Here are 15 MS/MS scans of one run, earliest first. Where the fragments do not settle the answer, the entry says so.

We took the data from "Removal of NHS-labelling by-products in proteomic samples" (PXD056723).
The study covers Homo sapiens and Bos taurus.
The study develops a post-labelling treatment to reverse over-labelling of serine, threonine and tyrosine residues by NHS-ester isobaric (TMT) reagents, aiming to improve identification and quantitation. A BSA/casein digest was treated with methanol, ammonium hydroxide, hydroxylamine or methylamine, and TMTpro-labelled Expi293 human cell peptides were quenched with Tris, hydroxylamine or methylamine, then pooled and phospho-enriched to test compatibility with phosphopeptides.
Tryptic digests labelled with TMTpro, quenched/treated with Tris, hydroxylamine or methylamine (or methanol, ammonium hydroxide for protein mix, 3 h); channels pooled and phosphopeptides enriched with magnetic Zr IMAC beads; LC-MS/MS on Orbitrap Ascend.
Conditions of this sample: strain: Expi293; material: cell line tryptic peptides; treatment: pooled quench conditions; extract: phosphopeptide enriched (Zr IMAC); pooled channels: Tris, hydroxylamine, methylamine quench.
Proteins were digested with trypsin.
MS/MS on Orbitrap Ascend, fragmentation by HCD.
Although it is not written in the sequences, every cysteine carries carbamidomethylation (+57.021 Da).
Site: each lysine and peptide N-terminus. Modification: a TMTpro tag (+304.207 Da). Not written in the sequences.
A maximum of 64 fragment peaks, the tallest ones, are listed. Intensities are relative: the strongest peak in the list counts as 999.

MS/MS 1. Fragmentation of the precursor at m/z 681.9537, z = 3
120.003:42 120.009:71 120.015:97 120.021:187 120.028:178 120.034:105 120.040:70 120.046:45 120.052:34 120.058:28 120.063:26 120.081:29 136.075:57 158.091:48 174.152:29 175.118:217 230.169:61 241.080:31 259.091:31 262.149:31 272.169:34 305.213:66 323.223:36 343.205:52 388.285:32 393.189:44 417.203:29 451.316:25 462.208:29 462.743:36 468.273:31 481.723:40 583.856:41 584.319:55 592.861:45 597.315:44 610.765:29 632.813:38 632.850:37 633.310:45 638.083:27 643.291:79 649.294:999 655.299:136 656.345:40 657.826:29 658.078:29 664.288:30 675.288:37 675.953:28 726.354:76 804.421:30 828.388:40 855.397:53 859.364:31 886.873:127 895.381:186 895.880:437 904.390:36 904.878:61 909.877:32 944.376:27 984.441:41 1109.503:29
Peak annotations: 175.118 [y1], 262.149 [y2], 393.189 [y3], 468.273 [b1], 597.315 [b2], 726.354 [b3], 855.397 [b4], 984.441 [b5], 158.091 [y1-NH3], 462.208 [y4-H3PO4], 417.203 [y7-H3PO4++], 481.723 [y8-H3PO4++], 610.765 [y10-H3PO4++], 675.288 [y11-H3PO4++], 649.294 [precursor-H3PO4+++], 675.953 [precursor-H2O+++], 136.075 [immonium Y], 305.213 [cleaved tag]
Shortlist:
#1 YEEEEEQSRS[+79.9663]MSR, 0.80
#2 YEEEEEQS[+79.9663]RSMSR, 0.20
These differ only in where the modification sits.

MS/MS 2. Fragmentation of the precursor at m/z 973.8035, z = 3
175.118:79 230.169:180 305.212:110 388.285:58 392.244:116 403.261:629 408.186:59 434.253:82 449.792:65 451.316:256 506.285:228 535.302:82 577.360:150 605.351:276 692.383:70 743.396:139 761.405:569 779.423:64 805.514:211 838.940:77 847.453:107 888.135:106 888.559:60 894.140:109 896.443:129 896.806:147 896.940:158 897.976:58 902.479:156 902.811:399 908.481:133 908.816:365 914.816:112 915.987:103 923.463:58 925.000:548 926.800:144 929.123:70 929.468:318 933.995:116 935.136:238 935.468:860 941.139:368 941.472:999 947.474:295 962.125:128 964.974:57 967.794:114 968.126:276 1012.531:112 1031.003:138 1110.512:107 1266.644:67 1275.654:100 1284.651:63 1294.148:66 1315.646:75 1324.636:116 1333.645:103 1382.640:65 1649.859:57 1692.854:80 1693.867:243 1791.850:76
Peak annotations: 451.316 [y1], 805.514 [y4], 403.261 [y4++], 1791.850 [y14], 896.443 [y14++], 1031.003 [y17++], 392.244 [b1], 506.285 [b2], 605.351 [b3], 692.383 [b4], 888.559 [y5-H3PO4], 847.453 [y14-H3PO4++], 897.976 [y15-H3PO4++], 761.405 [b5-H3PO4], 1110.512 [b8-H2O], 577.360 [a3], 941.139 [precursor-H3PO4+++], 967.794 [precursor-H2O+++], 968.126 [precursor-NH3+++], 305.212 [cleaved tag], 896.940 [y14++ M+1], 941.472 [precursor-H3PO4+++ M+1]
Shortlist:
#1 SNVSS[+79.9663]PATPTASSSSSTT[+79.9663]PTRK, 0.50
#2 SNVSS[+79.9663]PATPTAS[+79.9663]SSSSTTPTRK, 0.10
#3 SNVSS[+79.9663]PATPTASS[+79.9663]SSSTTPTRK, 0.05
#4 SNVSS[+79.9663]PATPTASSSS[+79.9663]STTPTRK, 0.05
#5 something unlisted, 0.30
These differ only in where the modification sits.

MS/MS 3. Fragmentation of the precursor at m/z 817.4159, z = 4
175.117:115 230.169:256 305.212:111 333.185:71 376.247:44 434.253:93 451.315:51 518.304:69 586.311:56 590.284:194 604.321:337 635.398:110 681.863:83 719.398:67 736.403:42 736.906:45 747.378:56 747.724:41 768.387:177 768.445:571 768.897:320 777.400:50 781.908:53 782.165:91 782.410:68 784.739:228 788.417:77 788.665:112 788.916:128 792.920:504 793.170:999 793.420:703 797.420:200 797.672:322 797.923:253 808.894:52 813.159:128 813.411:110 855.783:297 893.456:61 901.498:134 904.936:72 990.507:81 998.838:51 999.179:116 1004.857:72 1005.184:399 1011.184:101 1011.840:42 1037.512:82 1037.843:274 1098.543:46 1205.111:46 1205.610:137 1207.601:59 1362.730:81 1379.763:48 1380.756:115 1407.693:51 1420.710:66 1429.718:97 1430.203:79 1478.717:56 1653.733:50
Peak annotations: 175.117 [y1], 333.185 [y3], 590.284 [y5], 681.863 [y10++], 747.378 [y11++], 904.936 [y14++], 747.724 [y15+++], 855.783 [y18+++], 434.253 [b1], 604.321 [b3-H3PO4], 792.920 [precursor-H3PO4++++], 813.159 [precursor-NH3++++], 901.498 [int. PAGKDQ], 305.212 [cleaved tag], 793.170 [precursor-H3PO4++++ M+1], 793.420 [precursor-H3PO4++++ M+2], 813.411 [precursor-NH3++++ M+1]
Shortlist:
#1 ETS[+79.9663]PQVKGEEMPAGKDQEASR, 0.75
#2 ET[+79.9663]SPQVKGEEMPAGKDQEASR, 0.15
These differ only in where the modification sits.

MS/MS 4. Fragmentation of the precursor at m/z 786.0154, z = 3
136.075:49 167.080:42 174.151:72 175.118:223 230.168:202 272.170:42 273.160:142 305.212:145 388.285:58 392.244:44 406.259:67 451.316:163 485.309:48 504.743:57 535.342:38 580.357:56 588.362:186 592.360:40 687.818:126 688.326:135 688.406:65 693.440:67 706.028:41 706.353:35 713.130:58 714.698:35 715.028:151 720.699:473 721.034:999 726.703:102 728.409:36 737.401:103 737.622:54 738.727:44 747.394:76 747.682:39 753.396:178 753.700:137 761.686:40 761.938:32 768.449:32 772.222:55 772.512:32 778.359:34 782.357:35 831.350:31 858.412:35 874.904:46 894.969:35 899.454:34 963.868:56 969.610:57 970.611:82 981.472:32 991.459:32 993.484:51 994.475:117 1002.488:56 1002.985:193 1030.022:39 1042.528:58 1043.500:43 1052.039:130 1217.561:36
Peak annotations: 175.118 [y1], 273.160 [y4++], 504.743 [y8++], 406.259 [b1], 991.459 [y8-NH3], 687.818 [y12-H3PO4++], 588.362 [b3-H3PO4], 136.075 [immonium Y], 305.212 [cleaved tag], 688.326 [y12-H3PO4++ M+1]
Shortlist:
#1 TLS[+79.9663]PTPS[+79.9663]AEGYQDVRDR, 0.75
#2 TLSPT[+79.9663]PS[+79.9663]AEGYQDVRDR, 0.10
#3 TLS[+79.9663]PT[+79.9663]PSAEGYQDVRDR, 0.05
These differ only in where the modification sits.

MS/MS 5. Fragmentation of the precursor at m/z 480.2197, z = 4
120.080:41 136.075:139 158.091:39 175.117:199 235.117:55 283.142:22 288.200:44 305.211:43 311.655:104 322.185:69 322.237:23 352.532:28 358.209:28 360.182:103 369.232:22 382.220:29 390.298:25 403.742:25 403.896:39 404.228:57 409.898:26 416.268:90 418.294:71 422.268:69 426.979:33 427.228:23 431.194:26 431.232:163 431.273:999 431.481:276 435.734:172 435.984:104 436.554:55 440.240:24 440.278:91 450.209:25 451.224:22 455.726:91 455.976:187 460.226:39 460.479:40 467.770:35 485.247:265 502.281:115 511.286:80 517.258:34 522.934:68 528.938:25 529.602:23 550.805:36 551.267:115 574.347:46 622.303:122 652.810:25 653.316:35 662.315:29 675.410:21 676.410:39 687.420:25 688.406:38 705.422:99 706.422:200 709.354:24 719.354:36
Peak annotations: 175.117 [y1], 322.185 [y2], 485.247 [y3], 622.303 [y4], 311.655 [y4++], 719.354 [y5], 360.182 [y5++], 418.294 [b1], 369.232 [b3++], 158.091 [y1-NH3], 403.742 [b4-H3PO4++], 467.770 [b5-H3PO4++], 551.267 [b6-H3PO4++], 390.298 [a1], 455.726 [precursor-H3PO4++++], 120.080 [immonium F], 136.075 [immonium Y], 305.211 [cleaved tag], 455.976 [precursor-H3PO4++++ M+1]
Shortlist:
#1 IYRS[+79.9663]QS[+79.9663]PHYFR, 0.99

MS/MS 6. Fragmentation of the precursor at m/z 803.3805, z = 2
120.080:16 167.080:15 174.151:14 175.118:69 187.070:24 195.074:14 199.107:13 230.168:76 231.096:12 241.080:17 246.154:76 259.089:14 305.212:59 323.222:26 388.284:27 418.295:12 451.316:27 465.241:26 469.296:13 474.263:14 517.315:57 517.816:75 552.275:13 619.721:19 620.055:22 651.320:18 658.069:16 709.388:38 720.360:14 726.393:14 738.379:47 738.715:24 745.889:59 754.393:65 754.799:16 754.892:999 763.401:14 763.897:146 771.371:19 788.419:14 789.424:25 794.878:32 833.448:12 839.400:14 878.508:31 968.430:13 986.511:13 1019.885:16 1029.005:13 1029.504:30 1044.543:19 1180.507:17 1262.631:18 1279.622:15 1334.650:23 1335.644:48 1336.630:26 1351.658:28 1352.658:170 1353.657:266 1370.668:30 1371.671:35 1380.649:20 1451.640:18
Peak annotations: 175.118 [y1], 246.154 [y2], 474.263 [y4], 788.419 [y7], 465.241 [b1], 552.275 [b2], 720.360 [b4-H3PO4], 833.448 [b5-H3PO4], 1262.631 [b9-H3PO4], 754.393 [precursor-H3PO4++], 305.212 [cleaved tag]
Shortlist:
#1 CSVS[+79.9663]LSNVEAR, 0.75
#2 CSVSLS[+79.9663]NVEAR, 0.10
These differ only in where the modification sits.

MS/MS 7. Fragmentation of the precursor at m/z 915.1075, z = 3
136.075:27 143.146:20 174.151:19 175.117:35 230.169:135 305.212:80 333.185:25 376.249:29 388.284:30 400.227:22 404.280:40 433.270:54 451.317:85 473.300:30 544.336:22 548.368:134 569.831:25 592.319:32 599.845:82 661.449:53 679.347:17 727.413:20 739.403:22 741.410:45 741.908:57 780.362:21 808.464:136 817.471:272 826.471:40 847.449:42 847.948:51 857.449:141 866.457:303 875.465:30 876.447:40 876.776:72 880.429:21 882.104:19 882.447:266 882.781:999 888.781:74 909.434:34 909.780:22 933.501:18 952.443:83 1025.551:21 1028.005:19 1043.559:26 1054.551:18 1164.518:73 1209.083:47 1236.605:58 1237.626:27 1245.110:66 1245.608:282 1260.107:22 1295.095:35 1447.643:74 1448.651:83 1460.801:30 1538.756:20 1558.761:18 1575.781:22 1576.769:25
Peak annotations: 175.117 [y1], 333.185 [y3], 376.249 [b1], 592.319 [b3], 679.347 [b4], 599.845 [b6++], 741.410 [b8++], 847.449 [b10++], 780.362 [y8-H3PO4], 952.443 [y10-H3PO4], 1164.518 [y12-H3PO4], 1447.643 [y14-H3PO4], 882.447 [precursor-H3PO4+++], 909.434 [precursor-NH3+++], 136.075 [immonium Y], 305.212 [cleaved tag], 741.908 [b8++ M+1], 847.948 [b10++ M+1], 1448.651 [y14-H3PO4 M+1]
Shortlist:
#1 ASESSKPWPDATYGTGS[+79.9663]ASR, 0.55
#2 ASESSKPWPDATYGT[+79.9663]GSASR, 0.35
These differ only in where the modification sits.

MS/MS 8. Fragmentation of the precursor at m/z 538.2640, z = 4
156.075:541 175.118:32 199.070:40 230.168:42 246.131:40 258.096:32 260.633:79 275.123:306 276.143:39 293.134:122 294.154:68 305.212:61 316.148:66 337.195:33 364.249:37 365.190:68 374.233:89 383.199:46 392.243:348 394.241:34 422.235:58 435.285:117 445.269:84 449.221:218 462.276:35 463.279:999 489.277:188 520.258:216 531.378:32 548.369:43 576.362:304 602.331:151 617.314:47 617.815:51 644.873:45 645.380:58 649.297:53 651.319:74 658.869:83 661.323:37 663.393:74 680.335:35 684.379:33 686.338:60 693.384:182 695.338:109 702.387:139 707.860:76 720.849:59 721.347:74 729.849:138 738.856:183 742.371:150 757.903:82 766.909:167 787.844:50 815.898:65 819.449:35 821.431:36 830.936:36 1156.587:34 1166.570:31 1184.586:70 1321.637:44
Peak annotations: 156.075 [y1], 293.134 [y2], 449.221 [y4], 520.258 [y5], 260.633 [y5++], 649.297 [y6], 617.314 [y11++], 787.844 [y14++], 392.243 [b1], 463.279 [b2], 576.362 [b3], 663.393 [b4], 651.319 [b9++], 707.860 [b10++], 815.898 [b12++], 275.123 [y2-H2O], 316.148 [y6-H2O++], 695.338 [y13-H3PO4++], 738.856 [y14-H3PO4++], 445.269 [b2-H2O], 645.380 [b4-H2O], 819.449 [b6-H3PO4], 602.331 [b9-H3PO4++], 658.869 [b10-H3PO4++], 702.387 [b11-H3PO4++], 742.371 [b11-H2O++], 766.909 [b12-H3PO4++], 830.936 [b14-H3PO4++], 364.249 [a1], 435.285 [a2], 548.369 [a3], 294.154 [int. GVH], 365.190 [int. AGVH], 305.212 [cleaved tag], 617.815 [y11++ M+1]
Shortlist:
#1 SALSSS[+79.9663]LRDLSEAGVHH, 0.70
#2 SALSS[+79.9663]SLRDLSEAGVHH, 0.25
These differ only in where the modification sits.

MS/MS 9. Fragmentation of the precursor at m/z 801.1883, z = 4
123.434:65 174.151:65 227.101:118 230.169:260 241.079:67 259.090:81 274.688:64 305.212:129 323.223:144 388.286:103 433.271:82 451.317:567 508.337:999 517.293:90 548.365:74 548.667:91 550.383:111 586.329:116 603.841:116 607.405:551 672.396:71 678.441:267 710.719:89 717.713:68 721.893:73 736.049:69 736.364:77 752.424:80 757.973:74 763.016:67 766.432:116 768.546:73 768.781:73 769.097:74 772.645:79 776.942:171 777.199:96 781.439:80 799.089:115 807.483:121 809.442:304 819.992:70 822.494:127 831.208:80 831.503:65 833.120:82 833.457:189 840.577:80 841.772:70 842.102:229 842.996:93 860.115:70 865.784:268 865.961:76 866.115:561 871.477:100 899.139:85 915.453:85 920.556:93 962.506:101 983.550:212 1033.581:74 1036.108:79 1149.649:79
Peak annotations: 451.317 [y1], 508.337 [y2], 607.405 [y3], 678.441 [y4], 807.483 [y5], 1033.581 [y7], 517.293 [y7++], 871.477 [b6++], 799.089 [b13+++], 842.102 [b14+++], 865.784 [b15+++], 721.893 [y12-H2O++], 757.973 [b5-H3PO4++], 822.494 [b6-H3PO4++], 920.556 [b8-H3PO4++], 227.101 [int. EP], 241.079 [int. EE-H2O], 259.090 [int. EE], 305.212 [cleaved tag], 866.115 [b15+++ M+1]
Shortlist:
#1 KFS[+79.9663]KEEPVSSGPEEAVGK, 0.99

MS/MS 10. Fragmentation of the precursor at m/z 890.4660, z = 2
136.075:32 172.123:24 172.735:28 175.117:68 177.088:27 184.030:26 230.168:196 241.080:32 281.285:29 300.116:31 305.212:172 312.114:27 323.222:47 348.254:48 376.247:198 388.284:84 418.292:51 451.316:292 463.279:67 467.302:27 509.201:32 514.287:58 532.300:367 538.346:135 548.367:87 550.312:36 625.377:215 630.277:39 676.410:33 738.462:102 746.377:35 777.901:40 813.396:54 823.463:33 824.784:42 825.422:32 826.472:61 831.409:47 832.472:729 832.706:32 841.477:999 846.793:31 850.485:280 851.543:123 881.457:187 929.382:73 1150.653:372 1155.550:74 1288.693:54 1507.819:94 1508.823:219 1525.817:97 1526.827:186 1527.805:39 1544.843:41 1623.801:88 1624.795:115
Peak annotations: 451.316 [y1], 538.346 [y2], 625.377 [y3], 738.462 [y4], 851.543 [y5], 1150.653 [y8], 376.247 [b1], 463.279 [b2], 630.277 [b3], 929.382 [b6], 1155.550 [b8], 532.300 [b3-H3PO4], 831.409 [b6-H3PO4], 348.254 [a1], 841.477 [precursor-H3PO4++], 881.457 [precursor-H2O++], 300.116 [int. PSD], 305.212 [cleaved tag]
Shortlist:
#1 ASS[+79.9663]PSDIISSK, 0.98

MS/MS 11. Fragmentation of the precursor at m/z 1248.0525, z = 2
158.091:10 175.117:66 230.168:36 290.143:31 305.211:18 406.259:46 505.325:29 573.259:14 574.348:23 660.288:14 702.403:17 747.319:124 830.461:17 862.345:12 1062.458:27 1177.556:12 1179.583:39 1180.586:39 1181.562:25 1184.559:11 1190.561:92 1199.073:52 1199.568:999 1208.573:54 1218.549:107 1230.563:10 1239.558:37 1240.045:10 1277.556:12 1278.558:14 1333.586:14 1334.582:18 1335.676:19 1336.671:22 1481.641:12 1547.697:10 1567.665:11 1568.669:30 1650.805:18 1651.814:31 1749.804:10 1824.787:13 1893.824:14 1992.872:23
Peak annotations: 175.117 [y1], 290.143 [y2], 573.259 [y5], 660.288 [y6], 747.319 [y7], 862.345 [y8], 1062.458 [y10], 1218.549 [y12], 1567.665 [y15], 406.259 [b1], 505.325 [b2], 1277.556 [b8], 1334.582 [b9], 158.091 [y1-NH3], 574.348 [b3-H3PO4], 702.403 [b4-H3PO4], 830.461 [b5-H3PO4], 1179.583 [b8-H3PO4], 1335.676 [b10-H3PO4], 1650.805 [b13-H3PO4], 1199.073 [precursor-H3PO4++], 305.211 [cleaved tag], 1180.586 [b8-H3PO4 M+1], 1278.558 [b8 M+1], 1336.671 [b10-H3PO4 M+1], 1651.814 [b13-H3PO4 M+1]
Shortlist:
#1 TVS[+79.9663]QQSFDGVSLDSSGPEDR, 0.99

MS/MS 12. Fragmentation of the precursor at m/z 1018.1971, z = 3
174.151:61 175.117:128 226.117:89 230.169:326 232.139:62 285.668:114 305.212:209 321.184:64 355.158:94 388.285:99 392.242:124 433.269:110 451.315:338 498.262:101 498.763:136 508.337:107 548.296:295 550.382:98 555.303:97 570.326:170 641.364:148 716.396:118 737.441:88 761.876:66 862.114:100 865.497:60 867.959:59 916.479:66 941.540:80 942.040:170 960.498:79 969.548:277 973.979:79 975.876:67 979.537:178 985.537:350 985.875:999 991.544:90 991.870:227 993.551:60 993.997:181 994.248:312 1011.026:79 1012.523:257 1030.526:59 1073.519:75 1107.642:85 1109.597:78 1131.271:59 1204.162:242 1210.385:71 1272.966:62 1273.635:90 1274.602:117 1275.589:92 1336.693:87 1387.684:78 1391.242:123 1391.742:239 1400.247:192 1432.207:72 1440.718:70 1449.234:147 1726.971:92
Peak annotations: 451.315 [y1], 508.337 [y2], 737.441 [y4], 865.497 [y5], 993.551 [y6], 1336.693 [y9], 941.540 [y11++], 1204.162 [y16++], 392.242 [b1], 973.979 [b12++], 1030.526 [b13++], 548.296 [b3-H3PO4], 1073.519 [b8-H3PO4], 1109.597 [b15-H3PO4++], 985.537 [precursor-H3PO4+++], 1012.523 [precursor-NH3+++], 305.212 [cleaved tag], 942.040 [y11++ M+1], 985.875 [precursor-H3PO4+++ M+1]
Shortlist:
#1 SSS[+79.9663]PAELDLKDDLQQTQGK, 0.90
#2 SS[+79.9663]SPAELDLKDDLQQTQGK, 0.10
These differ only in where the modification sits.

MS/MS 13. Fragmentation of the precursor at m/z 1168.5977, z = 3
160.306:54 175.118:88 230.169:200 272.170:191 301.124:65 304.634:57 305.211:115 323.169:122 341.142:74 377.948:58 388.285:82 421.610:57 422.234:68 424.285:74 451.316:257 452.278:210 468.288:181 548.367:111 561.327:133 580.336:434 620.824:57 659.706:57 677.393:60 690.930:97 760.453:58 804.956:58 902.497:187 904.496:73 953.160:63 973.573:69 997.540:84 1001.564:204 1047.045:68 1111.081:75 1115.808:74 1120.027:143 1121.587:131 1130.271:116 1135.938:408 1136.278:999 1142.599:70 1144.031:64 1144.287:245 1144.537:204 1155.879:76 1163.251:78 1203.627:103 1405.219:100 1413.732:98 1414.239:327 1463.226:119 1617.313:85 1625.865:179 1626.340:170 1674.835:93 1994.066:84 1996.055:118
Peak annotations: 175.118 [y1], 272.170 [y2], 468.288 [y4], 452.278 [b1], 580.336 [b2], 677.393 [b3], 902.497 [b5], 1001.564 [b6], 1994.066 [y16-H3PO4], 997.540 [y16-H3PO4++], 1413.732 [y24-H3PO4++], 424.285 [a1], 973.573 [a6], 1135.938 [precursor-H3PO4+++], 323.169 [int. QPP], 341.142 [int. PDQ], 422.234 [int. PPQV], 305.211 [cleaved tag], 1136.278 [precursor-H3PO4+++ M+1]
Shortlist:
#1 FQPPQVPDQAPAEAPTEKTEVS[+79.9663]PVPR, 0.75
#2 FQPPQVPDQAPAEAPT[+79.9663]EKTEVSPVPR, 0.05
#3 FQPPQVPDQAPAEAPTEKT[+79.9663]EVSPVPR, 0.05
These differ only in where the modification sits.

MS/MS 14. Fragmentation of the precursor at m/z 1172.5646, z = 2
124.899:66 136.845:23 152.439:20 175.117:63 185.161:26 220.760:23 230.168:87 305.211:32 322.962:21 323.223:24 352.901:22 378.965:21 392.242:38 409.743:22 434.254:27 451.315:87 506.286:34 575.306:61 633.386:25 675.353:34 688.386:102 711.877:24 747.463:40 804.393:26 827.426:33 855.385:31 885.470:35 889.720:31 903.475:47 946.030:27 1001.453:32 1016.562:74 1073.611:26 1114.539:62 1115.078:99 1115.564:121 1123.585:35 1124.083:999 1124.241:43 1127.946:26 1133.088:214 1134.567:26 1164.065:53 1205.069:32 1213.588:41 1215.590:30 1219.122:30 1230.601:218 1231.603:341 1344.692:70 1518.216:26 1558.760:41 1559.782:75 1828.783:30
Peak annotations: 175.117 [y1], 675.353 [y5], 804.393 [y6], 1230.601 [y10], 1558.760 [y13], 392.242 [b1], 506.286 [b2], 1001.453 [b6], 1114.539 [b7], 1213.588 [y10-NH3], 827.426 [y14-H2O++], 575.306 [b3-H3PO4], 688.386 [b4-H3PO4], 855.385 [b5-H2O], 903.475 [b6-H3PO4], 1016.562 [b7-H3PO4], 1123.585 [precursor-H3PO4++], 1164.065 [precursor-NH3++], 305.211 [cleaved tag]
Shortlist:
#1 SNS[+79.9663]ISQIPSLEEMQQLR, 0.98

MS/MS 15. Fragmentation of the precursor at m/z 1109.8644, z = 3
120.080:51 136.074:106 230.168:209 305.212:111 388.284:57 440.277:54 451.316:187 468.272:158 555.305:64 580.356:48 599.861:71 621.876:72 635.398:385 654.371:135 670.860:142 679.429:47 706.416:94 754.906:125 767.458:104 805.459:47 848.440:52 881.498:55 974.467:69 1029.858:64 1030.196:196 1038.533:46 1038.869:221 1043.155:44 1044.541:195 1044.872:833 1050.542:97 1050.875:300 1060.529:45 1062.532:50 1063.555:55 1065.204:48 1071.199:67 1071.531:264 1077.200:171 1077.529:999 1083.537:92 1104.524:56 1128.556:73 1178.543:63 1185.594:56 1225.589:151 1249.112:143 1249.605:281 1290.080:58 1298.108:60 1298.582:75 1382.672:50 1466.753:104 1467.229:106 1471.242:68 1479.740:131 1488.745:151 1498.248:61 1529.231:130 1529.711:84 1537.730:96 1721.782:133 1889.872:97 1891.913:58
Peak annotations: 451.316 [y1], 635.398 [y3], 670.860 [y9++], 468.272 [b1], 555.305 [b2], 654.371 [b3], 767.458 [b4], 881.498 [b5], 1225.589 [b8], 1721.782 [b12], 805.459 [y5-H3PO4], 621.876 [y9-H3PO4++], 754.906 [y11-H3PO4++], 1889.872 [b14-H3PO4], 1128.556 [b17-H3PO4++], 440.277 [a1], 1077.200 [precursor-H3PO4+++], 120.080 [immonium F], 136.074 [immonium Y], 305.212 [cleaved tag]
Shortlist:
#1 YSVLNNDDYFADVS[+79.9663]PLRATS[+79.9663]PSK, 0.95